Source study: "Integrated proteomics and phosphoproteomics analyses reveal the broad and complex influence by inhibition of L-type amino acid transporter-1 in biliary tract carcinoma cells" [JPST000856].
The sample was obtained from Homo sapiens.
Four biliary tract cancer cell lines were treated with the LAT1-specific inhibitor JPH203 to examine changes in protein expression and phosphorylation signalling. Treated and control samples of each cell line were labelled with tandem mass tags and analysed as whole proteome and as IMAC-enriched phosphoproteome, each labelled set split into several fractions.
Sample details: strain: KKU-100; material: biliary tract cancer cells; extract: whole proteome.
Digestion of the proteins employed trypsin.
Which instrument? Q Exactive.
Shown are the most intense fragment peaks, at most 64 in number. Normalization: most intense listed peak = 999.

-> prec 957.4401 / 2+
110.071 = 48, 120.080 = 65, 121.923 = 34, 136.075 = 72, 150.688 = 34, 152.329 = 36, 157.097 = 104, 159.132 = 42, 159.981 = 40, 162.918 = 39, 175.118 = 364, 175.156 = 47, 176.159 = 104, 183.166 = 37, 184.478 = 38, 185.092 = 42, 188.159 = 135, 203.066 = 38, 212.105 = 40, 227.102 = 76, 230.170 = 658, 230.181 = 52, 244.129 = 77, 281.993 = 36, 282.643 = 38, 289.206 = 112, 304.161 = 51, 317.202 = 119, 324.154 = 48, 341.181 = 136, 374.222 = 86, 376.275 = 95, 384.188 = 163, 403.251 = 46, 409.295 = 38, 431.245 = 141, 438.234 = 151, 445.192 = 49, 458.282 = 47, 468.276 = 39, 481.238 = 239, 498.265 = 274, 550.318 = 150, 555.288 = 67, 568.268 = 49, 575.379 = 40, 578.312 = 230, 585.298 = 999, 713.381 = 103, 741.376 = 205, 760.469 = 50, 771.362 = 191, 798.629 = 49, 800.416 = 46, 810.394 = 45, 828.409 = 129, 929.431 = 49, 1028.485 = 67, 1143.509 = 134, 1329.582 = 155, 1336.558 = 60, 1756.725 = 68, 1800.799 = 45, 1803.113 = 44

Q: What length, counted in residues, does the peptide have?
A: The peptide has 16 residues.

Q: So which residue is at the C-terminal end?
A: R, that is, arginine.

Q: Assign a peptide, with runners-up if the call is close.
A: [+229.1629]-SGGFYSAEDADSPPER
How sure: 0.99
Alternatives: none

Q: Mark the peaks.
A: 175.118 -> y(1), 304.161 -> y(2), 498.265 -> y(4), 585.298 -> y(5), 771.362 -> y(7), 1336.558 -> y(12), 317.202 -> b(1), 374.222 -> b(2), 431.245 -> b(3), 578.312 -> b(4), 741.376 -> b(5), 828.409 -> b(6), 1028.485 -> b(8), 1143.509 -> b(9), 1329.582 -> b(11), 384.188 -> y(3)-NH3, 481.238 -> y(4)-NH3, 568.268 -> y(5)-NH3, 810.394 -> b(6)-H2O, 289.206 -> a(1), 403.251 -> a(3), 550.318 -> a(4), 713.381 -> a(5), 800.416 -> a(6), 157.097 -> internal SP-CO, 185.092 -> internal SP, 203.066 -> internal DS, 227.102 -> internal PE, 324.154 -> internal PPE, 120.080 -> imm F, 136.075 -> imm Y, 230.170 -> tag ion

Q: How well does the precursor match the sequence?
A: Calculated m/z 957.4394 implies an error of +0.8 ppm.

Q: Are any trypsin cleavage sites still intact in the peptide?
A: Missed sites: 0.

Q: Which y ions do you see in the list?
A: y1, y2, y4, y5, y7 and y12.

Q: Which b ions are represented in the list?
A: b1, b2, b3, b4, b5, b6, b8, b9 and b11.